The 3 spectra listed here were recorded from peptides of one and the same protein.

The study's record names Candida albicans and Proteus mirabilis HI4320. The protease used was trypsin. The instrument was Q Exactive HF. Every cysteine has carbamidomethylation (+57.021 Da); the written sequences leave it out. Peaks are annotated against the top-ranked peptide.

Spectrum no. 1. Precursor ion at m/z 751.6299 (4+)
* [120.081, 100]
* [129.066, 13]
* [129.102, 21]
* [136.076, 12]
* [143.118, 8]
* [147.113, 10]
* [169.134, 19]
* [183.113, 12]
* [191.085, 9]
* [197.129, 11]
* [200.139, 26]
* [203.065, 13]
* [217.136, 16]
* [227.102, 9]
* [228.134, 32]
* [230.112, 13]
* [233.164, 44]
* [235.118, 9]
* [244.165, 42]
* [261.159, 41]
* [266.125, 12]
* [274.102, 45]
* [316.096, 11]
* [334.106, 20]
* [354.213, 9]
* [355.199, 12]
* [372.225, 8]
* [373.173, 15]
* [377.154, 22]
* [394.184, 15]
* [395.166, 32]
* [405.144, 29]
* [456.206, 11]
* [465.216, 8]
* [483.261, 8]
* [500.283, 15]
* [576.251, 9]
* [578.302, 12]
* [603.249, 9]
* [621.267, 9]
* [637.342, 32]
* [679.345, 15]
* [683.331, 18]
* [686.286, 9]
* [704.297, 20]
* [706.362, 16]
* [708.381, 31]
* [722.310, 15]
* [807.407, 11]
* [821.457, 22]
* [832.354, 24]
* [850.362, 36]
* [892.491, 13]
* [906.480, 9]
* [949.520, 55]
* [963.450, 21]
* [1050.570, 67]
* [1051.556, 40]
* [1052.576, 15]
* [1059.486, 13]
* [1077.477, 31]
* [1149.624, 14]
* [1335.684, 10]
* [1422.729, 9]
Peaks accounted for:
y1	147.113
y2	244.165
y3	372.225
y4	500.283
y5	637.342
y6	708.381
y7	821.457
y8	892.491
y9	949.520
y10	1050.570
y11	1149.624
y13	1335.684
y14	1422.729
b3	395.166
b5	621.267
b6	722.310
b7	850.362
b8	963.450
b9	1077.477
y1-18	129.102
y3-18	354.213
y3-17	355.199
y4-17	483.261
b3-18	377.154
b5-18	603.249
b6-18	704.297
b7-18	832.354
b9-18	1059.486
a2	230.112
GA internal	129.066
LN-28 internal	200.139
SD internal	203.065
PE internal	227.102
LN internal	228.134
IF-28 internal	233.164
HP internal	235.118
IF internal	261.159
QH internal	266.125
SDA internal	274.102
MSD-18 internal	316.096
MSD internal	334.106
SDAV internal	373.173
HQQ internal	394.184
MSDA internal	405.144
PETQ internal	456.206
PETQLN internal	683.331
immonium F	120.081
Hits: {"EQHPETQLNIFLMSDAVTGALAHQQPK": "99%"}

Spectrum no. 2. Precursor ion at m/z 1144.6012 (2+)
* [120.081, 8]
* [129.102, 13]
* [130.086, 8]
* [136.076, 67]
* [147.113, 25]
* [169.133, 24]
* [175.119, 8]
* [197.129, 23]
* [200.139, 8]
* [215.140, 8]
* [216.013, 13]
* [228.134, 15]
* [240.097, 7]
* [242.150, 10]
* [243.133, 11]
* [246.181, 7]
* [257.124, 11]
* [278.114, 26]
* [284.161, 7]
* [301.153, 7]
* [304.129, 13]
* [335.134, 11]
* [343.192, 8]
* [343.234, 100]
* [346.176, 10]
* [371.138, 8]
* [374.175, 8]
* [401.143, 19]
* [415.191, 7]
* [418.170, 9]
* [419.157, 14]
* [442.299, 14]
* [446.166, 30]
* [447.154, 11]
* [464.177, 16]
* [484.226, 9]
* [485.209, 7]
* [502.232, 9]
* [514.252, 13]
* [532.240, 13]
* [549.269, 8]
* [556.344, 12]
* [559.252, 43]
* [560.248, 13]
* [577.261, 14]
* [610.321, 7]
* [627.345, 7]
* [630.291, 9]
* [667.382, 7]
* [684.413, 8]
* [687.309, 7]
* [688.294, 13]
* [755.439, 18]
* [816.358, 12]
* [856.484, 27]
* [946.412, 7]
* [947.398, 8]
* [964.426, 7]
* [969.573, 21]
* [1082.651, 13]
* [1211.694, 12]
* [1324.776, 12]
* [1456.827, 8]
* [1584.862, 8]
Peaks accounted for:
y1	147.113
y2	246.181
y3	343.234
y4	442.299
y5	556.344
y6	684.413
y7	755.439
y8	856.484
y9	969.573
y10	1082.651
y11	1211.694
y12	1324.776
b4	464.177
b5	577.261
b8	964.426
y1-18	129.102
y1-17	130.086
y6-17	667.382
b4-18	446.166
b4-17	447.154
b5-18	559.252
b6-18	687.309
b6-17	688.294
b7-17	816.358
b8-18	946.412
b8-17	947.398
a5	549.269
VP-28 internal	169.133
VP internal	197.129
NL-28 internal	200.139
LT internal	215.140
NL internal	228.134
LQ internal	242.150
LE internal	243.133
QQ internal	257.124
YN internal	278.114
TAQ internal	301.153
GYN internal	335.134
MLE internal	374.175
TAQN internal	415.191
QMLE internal	502.232
immonium Y	136.076
Hits: {"EGYNLQQMLEILTAQNVPVK": "99%"}

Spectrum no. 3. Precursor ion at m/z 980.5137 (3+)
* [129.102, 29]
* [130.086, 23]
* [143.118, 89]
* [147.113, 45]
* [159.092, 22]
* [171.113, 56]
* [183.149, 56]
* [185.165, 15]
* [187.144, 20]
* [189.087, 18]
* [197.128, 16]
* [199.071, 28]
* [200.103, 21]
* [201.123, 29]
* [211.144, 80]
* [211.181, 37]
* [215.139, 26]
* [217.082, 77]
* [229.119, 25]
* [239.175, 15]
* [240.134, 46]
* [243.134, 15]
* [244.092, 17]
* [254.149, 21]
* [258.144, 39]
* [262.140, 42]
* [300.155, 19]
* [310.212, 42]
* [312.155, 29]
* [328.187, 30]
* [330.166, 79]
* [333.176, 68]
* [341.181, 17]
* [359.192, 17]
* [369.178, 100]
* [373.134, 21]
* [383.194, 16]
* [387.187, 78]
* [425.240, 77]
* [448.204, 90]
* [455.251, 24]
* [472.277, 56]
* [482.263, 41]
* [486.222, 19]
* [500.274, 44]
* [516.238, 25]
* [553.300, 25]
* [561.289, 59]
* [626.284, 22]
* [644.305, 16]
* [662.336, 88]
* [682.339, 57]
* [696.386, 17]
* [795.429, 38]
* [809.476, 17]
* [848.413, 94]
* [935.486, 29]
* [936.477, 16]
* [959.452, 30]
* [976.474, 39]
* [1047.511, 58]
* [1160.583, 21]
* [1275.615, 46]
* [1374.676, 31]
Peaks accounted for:
y1	147.113
y2	262.140
y3	333.176
y4	448.204
y5	561.289
y6	662.336
y7	848.413
y8	976.474
y9	1047.511
y11	1275.615
b2	171.113
b3	258.144
b4	387.187
b5	500.274
b8	809.476
y1-18	129.102
y1-17	130.086
y8-17	959.452
y17-18^2	935.486
b3-18	240.134
b4-18	369.178
b5-18	482.263
a2	143.118
a4	359.192
a5	472.277
LP-28 internal	183.149
TL-28 internal	187.144
SE-28 internal	189.087
TL-18 internal	197.128
SE-18 internal	199.071
AQ internal	200.103
IS internal	201.123
LP internal	211.144
TL internal	215.139
SE internal	217.082
DL internal	229.119
EL internal	243.134
DGA internal	244.092
ELG internal	300.155
PLV internal	310.212
ISE-18 internal	312.155
LVD internal	328.187
ISE internal	330.166
DGAE internal	373.134
PLVD internal	425.240
PLVDGA internal	553.300
immonium W	159.092
Hits: {"GISELPLVDGAELGTLVDLAQWTLDADK": "99%"}

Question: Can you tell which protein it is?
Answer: Protein YchN (PMI0134, B4EU72, Proteus mirabilis).

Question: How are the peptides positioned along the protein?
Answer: EQHPETQLNIFLMSDAVTGALAHQQPK (30-56), EGYNLQQMLEILTAQNVPVK (57-76), GISELPLVDGAELGTLVDLAQWTLDADK (86-113).

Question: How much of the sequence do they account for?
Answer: 64%, that is 75 of 117 residues.